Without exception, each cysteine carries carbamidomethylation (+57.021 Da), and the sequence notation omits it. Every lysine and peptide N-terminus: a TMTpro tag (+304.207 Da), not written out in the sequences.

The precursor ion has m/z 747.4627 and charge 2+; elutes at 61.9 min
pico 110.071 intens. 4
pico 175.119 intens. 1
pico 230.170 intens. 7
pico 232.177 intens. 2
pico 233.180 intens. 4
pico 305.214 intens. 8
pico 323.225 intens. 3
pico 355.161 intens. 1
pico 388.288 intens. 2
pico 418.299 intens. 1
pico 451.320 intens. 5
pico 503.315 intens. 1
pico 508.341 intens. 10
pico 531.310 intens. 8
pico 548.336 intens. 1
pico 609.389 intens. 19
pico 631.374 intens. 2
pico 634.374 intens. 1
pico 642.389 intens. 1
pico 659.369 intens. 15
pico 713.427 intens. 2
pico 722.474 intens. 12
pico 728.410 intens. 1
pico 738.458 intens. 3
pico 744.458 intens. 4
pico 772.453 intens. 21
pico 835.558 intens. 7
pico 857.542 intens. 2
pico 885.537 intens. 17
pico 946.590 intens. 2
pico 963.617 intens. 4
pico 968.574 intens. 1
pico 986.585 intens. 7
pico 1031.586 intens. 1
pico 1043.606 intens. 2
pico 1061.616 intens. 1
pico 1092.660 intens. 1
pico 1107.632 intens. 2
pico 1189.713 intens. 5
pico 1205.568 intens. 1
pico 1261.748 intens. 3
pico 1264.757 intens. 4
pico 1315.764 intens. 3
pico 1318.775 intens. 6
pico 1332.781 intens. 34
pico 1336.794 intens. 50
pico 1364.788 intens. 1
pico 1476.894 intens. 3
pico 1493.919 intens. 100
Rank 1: PEQLITGK [0.99]
Precursor mass error: -0.1 ppm
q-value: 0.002
Ions assigned: y1 = 451.320, y2 = 508.341, y3 = 609.389, y4 = 722.474, y5 = 835.558, y6 = 963.617, y7 = 1092.660, b2 = 531.310, b3 = 659.369, b4 = 772.453, b5 = 885.537, b6 = 986.585, b7 = 1043.606, y6-NH3 = 946.590, b6-H2O = 968.574, a2 = 503.315, a3 = 631.374, a4 = 744.458, a5 = 857.542, precursor-H2O++ = 738.458, precursor = 1493.919, intact tag = 305.214

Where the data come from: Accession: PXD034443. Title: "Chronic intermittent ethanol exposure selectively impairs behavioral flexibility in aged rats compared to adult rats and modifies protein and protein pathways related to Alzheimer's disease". Species: Rattus norvegicus. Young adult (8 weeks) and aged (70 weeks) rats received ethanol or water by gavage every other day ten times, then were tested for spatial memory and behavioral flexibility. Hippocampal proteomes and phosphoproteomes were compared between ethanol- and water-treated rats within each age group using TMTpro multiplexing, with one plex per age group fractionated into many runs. Experimental condition: material: hippocampus; time: aged (70 weeks old at start); tmt mix: ethanol gavage and water gavage rats; fraction: 8. Proteins were subjected to digestion with trypsin. Source instrument: Q Exactive HF.